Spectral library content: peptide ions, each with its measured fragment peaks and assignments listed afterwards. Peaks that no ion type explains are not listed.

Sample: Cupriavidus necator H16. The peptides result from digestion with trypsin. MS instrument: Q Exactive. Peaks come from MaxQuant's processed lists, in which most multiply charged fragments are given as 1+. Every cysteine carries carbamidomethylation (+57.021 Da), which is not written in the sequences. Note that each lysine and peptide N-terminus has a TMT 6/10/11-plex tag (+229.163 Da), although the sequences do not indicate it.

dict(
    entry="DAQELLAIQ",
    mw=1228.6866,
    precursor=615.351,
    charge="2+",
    masses=[101.072, 102.056, 147.077, 157.135, 185.130, 230.172, 243.135, 260.162, 345.199, 388.241, 416.236, 516.301, 544.296, 645.343, 673.338, 758.427, 768.412, 786.422, 871.511, 899.506, 942.548, 970.544],
    heights=[3, 5, 60, 5, 3, 10, 2, 15, 12, 2, 8, 3, 21, 8, 100, 8, 1, 75, 4, 31, 2, 19],
    assignment=["immonium Q", "immonium E", "y1", "int LA-CO", "int LA", "intact tag", "y2-NH3", "y2", "b1", "a2", "b2", "a3", "b3", "a4", "b4", "a5", "b5-H2O", "b5", "a6", "b6", "a7", "b7"]
)
How sure: firm, 99%